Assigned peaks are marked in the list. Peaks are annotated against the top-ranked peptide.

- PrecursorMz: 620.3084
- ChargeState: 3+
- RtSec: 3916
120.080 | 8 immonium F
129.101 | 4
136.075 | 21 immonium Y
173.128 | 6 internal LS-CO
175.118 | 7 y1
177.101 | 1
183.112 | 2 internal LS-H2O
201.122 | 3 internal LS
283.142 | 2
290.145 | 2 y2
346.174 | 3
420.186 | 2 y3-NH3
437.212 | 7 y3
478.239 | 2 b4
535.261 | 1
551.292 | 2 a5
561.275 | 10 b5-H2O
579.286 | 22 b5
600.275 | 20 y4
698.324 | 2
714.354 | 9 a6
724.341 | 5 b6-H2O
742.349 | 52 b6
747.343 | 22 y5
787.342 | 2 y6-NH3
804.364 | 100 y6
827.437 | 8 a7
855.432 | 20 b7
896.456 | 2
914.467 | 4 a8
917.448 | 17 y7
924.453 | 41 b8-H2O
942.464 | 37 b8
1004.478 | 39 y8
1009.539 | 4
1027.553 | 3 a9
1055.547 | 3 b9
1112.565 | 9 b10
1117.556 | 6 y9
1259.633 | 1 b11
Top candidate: RASYTYLSLGFYFDR
Estimated confidence: very strong
Chemical formula: C88H123N21O24
Calculated monoisotopic mass: 1857.9050 Da
Mass error: -0.9 ppm
Cleavages seen: 11 of 14
Stretches of unproven order: R1-Y4

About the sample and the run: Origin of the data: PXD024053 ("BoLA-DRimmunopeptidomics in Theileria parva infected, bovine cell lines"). The sample under study is from Bos taurus. Immunopeptidomics of Theileria parva-infected bovine lymphocyte cell lines with defined BoLA genotypes, to identify parasite peptides presented by BoLA-I and BoLA-DR as candidate T-cell antigens. These runs hold BoLA-DR (ILA-21) eluted peptides from individual cell lines, split into pooled odd and even HPLC fractions. There was no protease digestion in this experiment.